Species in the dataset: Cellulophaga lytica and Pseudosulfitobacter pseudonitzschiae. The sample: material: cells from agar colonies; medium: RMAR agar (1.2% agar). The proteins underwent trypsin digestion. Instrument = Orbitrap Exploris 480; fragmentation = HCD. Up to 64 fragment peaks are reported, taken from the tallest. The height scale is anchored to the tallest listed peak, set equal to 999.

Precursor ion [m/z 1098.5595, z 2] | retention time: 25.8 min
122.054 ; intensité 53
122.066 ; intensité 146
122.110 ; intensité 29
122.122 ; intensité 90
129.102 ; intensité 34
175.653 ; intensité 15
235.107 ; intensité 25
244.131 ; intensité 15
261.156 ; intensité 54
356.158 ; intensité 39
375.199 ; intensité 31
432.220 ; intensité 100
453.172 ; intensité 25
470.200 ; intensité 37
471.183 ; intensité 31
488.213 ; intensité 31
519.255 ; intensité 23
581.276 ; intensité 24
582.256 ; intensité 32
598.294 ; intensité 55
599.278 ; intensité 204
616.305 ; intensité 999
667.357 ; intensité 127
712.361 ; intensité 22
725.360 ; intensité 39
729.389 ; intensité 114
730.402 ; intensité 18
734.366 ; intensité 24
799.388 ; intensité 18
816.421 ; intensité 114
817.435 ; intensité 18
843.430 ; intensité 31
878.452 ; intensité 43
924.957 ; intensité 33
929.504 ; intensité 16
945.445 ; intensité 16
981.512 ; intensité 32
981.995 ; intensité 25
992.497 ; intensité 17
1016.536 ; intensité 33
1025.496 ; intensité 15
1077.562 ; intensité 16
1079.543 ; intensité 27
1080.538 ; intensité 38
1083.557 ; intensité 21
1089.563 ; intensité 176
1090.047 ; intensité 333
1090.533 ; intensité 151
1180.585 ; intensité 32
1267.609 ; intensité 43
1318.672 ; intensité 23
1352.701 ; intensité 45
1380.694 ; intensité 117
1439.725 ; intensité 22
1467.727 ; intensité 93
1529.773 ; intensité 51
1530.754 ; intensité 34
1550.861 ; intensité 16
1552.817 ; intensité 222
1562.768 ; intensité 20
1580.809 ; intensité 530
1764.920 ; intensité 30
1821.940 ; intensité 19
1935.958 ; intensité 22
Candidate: YAIYRPNGGSTSLSLPSGNNK [0.99]
Calculated monoisotopic mass: 2195.0971 Da; Precursor mass error: +3.3 ppm; Backbone bonds with an ion: 16 of 20; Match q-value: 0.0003; Observed mass: 2195.104 Da; Specificity: one end was not made by the enzyme; Residues whose order the peaks leave open: Y1-A2, P6-N7, S10-T11
Matched peaks: 616.305 y6, 1580.809 b15, 1090.047 prec-17^2, 1552.817 a15, 599.278 y6-17, 667.357 b5, 1380.694 b13, 816.421 y8, 729.389 y7, 432.220 y4, 1467.727 b14, 598.294 y6-18, 261.156 y2, 1352.701 a13, 1267.609 b12, 878.452 b7, 725.360 b14-18^2, 356.158 int(PSGN), 470.200 int(PSGNN), 129.102 y1-18, 1016.536 y10, 924.957 y18^2, 1180.585 b11, 981.512 y19^2, 375.199 y3, 843.430 y17^2, 235.107 b2, 734.366 b14^2, 519.255 y5, 1318.672 y14, 712.361 y7-17, 1935.958 b19, 1439.725 a14, 799.388 y8-17, 992.497 b9, 929.504 y9, 1025.496 b20^2, 244.131 y2-17